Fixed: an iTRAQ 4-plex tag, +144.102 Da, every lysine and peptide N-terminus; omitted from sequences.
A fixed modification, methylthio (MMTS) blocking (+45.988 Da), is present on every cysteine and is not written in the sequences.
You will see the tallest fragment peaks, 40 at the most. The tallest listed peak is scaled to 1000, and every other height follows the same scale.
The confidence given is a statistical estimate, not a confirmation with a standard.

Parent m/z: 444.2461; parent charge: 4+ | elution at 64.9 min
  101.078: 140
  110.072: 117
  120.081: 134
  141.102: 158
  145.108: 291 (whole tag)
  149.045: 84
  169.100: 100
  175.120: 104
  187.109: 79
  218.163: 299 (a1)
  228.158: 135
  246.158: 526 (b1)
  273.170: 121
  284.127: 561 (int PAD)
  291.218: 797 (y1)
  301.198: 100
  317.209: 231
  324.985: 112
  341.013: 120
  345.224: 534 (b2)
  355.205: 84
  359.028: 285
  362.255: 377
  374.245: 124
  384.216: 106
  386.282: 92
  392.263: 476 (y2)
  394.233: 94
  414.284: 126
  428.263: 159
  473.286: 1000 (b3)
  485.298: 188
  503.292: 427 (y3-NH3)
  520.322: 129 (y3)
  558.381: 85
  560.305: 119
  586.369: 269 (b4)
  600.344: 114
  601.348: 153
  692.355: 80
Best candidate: TVQLPADVNGDQTK, high
Molecular formula: C70[13C]6H128N20[15N]2O26; Mass error: +2.3 ppm; Backbone bonds with an ion: 7 of 13; Observed mass: 1772.955 Da; Order taken from the database: P5-D11

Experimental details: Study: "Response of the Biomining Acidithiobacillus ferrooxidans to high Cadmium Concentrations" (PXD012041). Organism: Acidithiobacillus ferrooxidans ATCC 53993. Experimental condition: strain: ATCC 53993; material: cells; itraq mix: control (114), adapted to 100 mM CdSO4 (115), 60 min shock in 75 mM CdSO4 (116). Digestion: trypsin. Spectra were acquired on TripleTOF 5600.